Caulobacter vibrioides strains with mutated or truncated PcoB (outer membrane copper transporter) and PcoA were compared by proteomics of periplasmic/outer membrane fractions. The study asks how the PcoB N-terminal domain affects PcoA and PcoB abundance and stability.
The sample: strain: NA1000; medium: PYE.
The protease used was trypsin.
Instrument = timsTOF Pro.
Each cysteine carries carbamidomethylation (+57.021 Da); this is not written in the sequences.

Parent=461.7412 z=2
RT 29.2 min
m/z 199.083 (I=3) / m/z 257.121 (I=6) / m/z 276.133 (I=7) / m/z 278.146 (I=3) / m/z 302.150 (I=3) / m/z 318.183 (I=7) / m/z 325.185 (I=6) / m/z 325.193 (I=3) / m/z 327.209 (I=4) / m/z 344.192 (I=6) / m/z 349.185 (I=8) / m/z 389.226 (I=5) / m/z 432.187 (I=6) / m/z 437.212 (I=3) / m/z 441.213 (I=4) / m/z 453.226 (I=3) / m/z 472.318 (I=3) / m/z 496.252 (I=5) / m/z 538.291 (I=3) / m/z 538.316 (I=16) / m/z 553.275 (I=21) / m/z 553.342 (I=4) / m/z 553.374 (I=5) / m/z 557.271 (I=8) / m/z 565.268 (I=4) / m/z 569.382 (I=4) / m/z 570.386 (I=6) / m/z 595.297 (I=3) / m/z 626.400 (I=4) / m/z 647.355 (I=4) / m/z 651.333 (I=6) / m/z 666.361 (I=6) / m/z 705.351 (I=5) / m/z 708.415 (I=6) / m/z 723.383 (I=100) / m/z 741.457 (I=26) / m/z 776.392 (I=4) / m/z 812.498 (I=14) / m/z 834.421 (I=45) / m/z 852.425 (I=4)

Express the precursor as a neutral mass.
M = (m/z − 1.00728) × 2 = 921.468 Da.

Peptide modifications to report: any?
No modification to report.

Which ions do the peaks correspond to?
278.146 = y2, 349.185 = y3, 496.252 = y4, 553.275 = y5, 666.361 = y6, 723.383 = y7, 257.121 = b3, 834.421 = y8-NH3, 557.271 = b6-NH3, 453.226 = prec-NH3²⁺, 276.133 = GFA internal

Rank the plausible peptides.
AQGLGFAMK
Confidence: firm, 99%